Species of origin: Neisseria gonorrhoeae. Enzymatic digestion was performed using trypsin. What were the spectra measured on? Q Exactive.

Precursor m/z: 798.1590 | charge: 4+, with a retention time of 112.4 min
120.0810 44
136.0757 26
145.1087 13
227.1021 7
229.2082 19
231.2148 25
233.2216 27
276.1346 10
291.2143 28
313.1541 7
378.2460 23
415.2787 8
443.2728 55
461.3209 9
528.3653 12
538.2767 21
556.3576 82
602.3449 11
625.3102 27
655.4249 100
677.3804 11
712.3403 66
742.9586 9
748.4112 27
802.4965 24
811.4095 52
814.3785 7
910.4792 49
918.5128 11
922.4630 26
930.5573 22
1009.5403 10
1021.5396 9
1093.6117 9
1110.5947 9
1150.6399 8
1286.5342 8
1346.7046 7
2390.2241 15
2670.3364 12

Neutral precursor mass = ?
Mass (neutral) 3188.607 Da, computed as (m/z − 1.00728) × 4.

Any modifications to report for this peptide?
Yes; an iTRAQ 4-plex tag on the N-terminus, carbamidomethylation on C25 and an iTRAQ 4-plex tag on K27.

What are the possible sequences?
1. [+144.1021]-LNALVFQYGIDDLDASAETVVVSSC[+57.0215]SK[+144.1021] [99%]

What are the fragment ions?
y1 +K[+144.1021] 291.2143, y2 +S 378.2460, y3 +C[+57.0215] 538.2767, y4 +S 625.3102, y4²⁺ 313.1541, y5 +S 712.3403, y6 +V 811.4095, y7 +V 910.4792, y8 +V 1009.5403, y9 +T 1110.5947, b3 +[+144.1021]-LNA 443.2728, b4 +L 556.3576, b5 +V 655.4249, b6 +F 802.4965, b7 +Q 930.5573, b8 +Y 1093.6117, b9 +G 1150.6399, a3 415.2787, a4 528.3653, internal FQ 276.1346, imm. F 120.0810, imm. Y 136.0757, cleaved tag 145.1087

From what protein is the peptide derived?
Pilus assembly protein PilW (NGO_0454, Q5F9E4), residues 144 to 170.